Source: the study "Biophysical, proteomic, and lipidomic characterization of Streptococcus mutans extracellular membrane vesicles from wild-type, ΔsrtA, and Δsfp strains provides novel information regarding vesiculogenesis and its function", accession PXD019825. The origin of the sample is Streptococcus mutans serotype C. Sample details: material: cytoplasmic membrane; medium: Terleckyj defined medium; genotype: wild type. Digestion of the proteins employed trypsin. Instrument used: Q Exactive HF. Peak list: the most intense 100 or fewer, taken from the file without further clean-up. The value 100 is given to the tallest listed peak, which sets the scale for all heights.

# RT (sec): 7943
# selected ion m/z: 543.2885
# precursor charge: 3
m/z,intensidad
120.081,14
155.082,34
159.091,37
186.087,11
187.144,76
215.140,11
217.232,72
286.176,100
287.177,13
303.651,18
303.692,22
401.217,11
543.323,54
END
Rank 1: TIWMLQAELGQAPGL
Probability correct: 0.60
Other candidates: nothing close
Assigned peaks: PG internal (155.082); imm W (159.091); GQ internal (186.087); a2 (187.144); b2 (215.140); y3 (286.176); y3 isotope (287.177); b3 (401.217)